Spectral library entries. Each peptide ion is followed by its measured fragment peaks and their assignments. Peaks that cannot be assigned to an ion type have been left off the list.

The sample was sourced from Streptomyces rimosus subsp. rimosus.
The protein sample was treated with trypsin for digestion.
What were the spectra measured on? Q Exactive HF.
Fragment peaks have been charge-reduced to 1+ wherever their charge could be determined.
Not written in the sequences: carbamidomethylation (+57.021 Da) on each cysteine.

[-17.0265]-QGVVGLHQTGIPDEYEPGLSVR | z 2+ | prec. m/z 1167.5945
#1 175.119=6 y1+
#2 266.125=5 internal HQ
#3 339.204=3 a4+
#4 361.219=3 y3+
#5 367.201=4 b4+
#6 424.221=21 b5+
#7 628.378=37 y6+
#8 646.369=9 a7+
#9 674.363=23 b7+
#10 757.421=5 y7+
#11 774.428=3 a8+
#12 802.422=21 b8+
#13 885.462=3 b9-H2O+
#14 903.469=10 b9+
#15 920.485=7 y8+
#16 942.477=4 b10-H2O+
#17 960.491=20 b10+
#18 1045.582=11 a11+
#19 1049.527=20 y9+
#20 1055.558=4 b11-H2O+
#21 1073.575=38 b11+
#22 1164.553=2 y10+
#23 1243.601=2 y11-H2O+
#24 1261.608=100 y11+
#25 1285.653=5 b13+
#26 1374.692=6 y12+
#27 1414.696=3 b14+
#28 1431.711=27 y13+
#29 1532.760=38 y14+
#30 1577.754=2 b15+
#31 1642.817=2 y15-H2O+
#32 1643.796=12 y15-NH3+
#33 1660.818=23 y15+
#34 1706.803=11 b16+
#35 1779.862=4 y16-H2O+
#36 1797.877=34 y16+
#37 1967.980=6 y18+
#38 2067.062=4 y19+
Confidence in the match: very high, 99%